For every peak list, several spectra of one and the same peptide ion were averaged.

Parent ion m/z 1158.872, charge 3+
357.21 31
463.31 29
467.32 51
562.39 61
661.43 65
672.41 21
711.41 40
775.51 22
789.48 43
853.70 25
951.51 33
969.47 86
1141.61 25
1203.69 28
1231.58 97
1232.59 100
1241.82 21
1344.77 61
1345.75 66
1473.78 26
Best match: PYMVAVQSNNVSAVNEALNELYVEEEDYER (prob. 90%)
Mods: none
Chemical formula: C150H228N38O55S
Calculated mass: 3473.5933 Da
Share of listed intensity explained: 63%
Stretches of unproven order: P1-A5, S8-V11, S12-N19, Y22-V23, E26-D27, Y28-R30
Ions assigned: a4+ = 463.31, y3+ = 467.32, b5+ = 562.39, b6+ = 661.43, y5+ = 711.41, b7+ = 789.48, y7+ = 969.47, b11+ = 1203.69, y9+ = 1231.58, y10+ = 1344.77, y11+ = 1473.78

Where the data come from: Species sampled: Zea mays. Peptides were fragmented with HCD. Fragment tolerance: 0.5 m/z.